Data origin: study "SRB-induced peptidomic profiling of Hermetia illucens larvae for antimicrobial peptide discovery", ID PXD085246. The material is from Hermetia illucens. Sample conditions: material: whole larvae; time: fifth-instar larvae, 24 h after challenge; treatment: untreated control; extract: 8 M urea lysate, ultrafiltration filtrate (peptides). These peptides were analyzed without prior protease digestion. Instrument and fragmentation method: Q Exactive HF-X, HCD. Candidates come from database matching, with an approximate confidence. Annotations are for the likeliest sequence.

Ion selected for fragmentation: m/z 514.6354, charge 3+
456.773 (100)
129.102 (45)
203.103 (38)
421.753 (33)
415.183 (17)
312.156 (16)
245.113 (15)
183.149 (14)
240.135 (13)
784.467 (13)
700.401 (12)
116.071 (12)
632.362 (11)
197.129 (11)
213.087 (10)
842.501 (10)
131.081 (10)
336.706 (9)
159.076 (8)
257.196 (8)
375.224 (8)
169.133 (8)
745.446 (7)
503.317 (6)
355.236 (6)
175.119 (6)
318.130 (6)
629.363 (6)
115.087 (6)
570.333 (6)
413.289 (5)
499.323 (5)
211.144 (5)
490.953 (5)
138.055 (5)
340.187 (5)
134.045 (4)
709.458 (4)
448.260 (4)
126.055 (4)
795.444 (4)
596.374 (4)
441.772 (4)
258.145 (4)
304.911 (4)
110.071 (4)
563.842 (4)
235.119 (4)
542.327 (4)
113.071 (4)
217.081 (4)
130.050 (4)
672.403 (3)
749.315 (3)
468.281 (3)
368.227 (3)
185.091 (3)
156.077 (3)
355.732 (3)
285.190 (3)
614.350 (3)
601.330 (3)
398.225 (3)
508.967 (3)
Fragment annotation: y1+ at 134.045; y3+ at 375.224; y4+ at 503.317; y5+ at 632.362; y6+ at 745.446; y7+ at 842.501; y7++ at 421.753; y10++ at 563.842; y13+++ at 490.953; b2+ at 159.076; b6+ at 601.330; b7+ at 700.401; y5-H2O+ at 614.350; a2+ at 131.081; a7+ at 672.403; internal KGV at 285.190; internal PLE at 340.187; internal KKGV at 413.289; internal PLEK at 468.281; internal LEKK at 499.323; internal PLEKK at 596.374; internal PLEKKL at 709.458
Suggested sequence: ASEKKGVPLEKKLD
Confidence in the match: high, 99%
Precursor mass error: +1.2 ppm | Species: Hermetia illucens | Precursor neutral mass: 1540.884 Da